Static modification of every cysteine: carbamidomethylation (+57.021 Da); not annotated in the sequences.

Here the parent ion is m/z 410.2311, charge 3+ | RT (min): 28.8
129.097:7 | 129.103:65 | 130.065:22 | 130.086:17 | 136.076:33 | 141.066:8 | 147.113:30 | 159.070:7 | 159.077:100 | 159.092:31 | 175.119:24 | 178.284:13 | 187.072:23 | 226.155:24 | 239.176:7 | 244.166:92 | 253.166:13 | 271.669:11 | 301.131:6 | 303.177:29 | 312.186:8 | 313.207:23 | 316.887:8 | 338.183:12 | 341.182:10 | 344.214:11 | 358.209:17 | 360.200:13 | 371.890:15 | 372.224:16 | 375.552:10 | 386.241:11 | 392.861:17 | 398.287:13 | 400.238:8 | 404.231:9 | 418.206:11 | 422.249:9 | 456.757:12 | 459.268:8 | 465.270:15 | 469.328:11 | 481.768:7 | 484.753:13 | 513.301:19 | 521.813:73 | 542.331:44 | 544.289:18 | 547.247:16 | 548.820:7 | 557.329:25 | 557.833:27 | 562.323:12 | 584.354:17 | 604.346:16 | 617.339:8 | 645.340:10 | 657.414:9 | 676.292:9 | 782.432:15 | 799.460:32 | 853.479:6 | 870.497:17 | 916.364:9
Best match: DALRKTWNPK
Confidence: confident, 99%
Molecular formula: C55H89N17O15 | Calculated mass: 1227.6724 Da | Matched intensity: 58% | Protein's organism: Homo sapiens
Fragment annotation:
147.113: y1
244.166: y2
358.209: y3
544.289: y4
645.340: y5
465.270: y7 2+
521.813: y8 2+
557.329: y9 2+
371.890: y9 3+
187.072: b2
584.354: b5
129.103: y1-H2O
130.086: y1-NH3
226.155: y2-H2O
341.182: y3-NH3
456.757: y7-NH3 2+
513.301: y8-NH3 2+
548.820: y9-NH3 2+
484.753: b8-NH3 2+
159.077: a2
404.231: precursor-H2O 3+
301.131: int(WN)
398.287: int(LRK)
469.328: int(ALRK)
159.092: W immonium
372.224: y9 3+ M+1
557.833: y9 2+ M+1

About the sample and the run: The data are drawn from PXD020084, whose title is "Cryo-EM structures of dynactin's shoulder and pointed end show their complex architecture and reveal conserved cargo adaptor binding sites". The specimen is from Homo sapiens. The sample: run type: fraction series; material: purified dynactin complex from brain; treatment: BS3 crosslinking; dose: 1.5 mM BS3; time: 2 hours crosslinking at 4 °C; extract: strong cation exchange crosslink enrichment; fraction: SCX fractions 22-23. Digest: trypsin. Acquisition instrument: Orbitrap Fusion Lumos.